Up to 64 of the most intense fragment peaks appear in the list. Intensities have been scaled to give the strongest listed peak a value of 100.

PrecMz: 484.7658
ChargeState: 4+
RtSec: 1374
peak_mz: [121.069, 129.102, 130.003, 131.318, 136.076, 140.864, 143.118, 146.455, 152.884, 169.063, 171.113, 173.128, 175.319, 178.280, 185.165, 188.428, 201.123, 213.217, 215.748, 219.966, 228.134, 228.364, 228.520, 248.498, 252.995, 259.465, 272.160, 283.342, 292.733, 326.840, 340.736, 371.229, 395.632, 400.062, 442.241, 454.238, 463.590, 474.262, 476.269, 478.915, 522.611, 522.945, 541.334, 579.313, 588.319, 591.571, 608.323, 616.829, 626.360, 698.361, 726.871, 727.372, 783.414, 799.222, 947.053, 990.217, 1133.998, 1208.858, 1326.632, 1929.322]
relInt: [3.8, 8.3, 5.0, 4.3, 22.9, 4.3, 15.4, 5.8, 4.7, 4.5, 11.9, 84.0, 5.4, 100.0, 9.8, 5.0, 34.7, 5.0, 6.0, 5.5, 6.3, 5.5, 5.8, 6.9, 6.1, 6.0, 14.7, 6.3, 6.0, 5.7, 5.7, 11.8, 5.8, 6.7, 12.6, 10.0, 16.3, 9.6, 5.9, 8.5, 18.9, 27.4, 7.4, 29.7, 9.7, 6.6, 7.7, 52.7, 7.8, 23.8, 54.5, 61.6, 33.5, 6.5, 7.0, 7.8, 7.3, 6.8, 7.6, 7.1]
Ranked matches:
  TVAVIGYGSQGHAHALNLK (high)
PTMs: none | Chemical formula: C86H138N26O25 | Theoretical neutral mass: 1935.0326 Da | Precursor error: +0.7 ppm | Intensity explained: 59% | Protein match: Ketol-acid reductoisomerase (NADP(+)) (ilvC, P37253)
Annotation: 588.319 [y11²⁺] | 616.829 [y12²⁺] | 698.361 [y13²⁺] | 726.871 [y14²⁺] | 783.414 [y15²⁺] | 522.611 [y15³⁺] | 579.313 [y17³⁺] | 201.123 [b2] | 272.160 [b3] | 371.229 [b4] | 541.334 [b6] | 129.102 [y1-H2O] | 173.128 [a2] | 143.118 [internal-VA-CO] | 171.113 [internal-VA] | 228.134 [internal-LN] | 136.076 [immonium Y] | 522.945 [y15³⁺ iso1] | 727.372 [y14²⁺ iso1]

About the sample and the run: The origin of the sample is Bacillus subtilis subsp. subtilis str. 168. Recorded for this sample: strain: 168; material: cells, soluble proteome; treatment: in-cell crosslinking with DSSO; extract: crosslinked peptides enriched by cation exchange and size exclusion chromatography. Protease: trypsin. The experiment used Orbitrap Fusion Lumos as its mass spectrometer.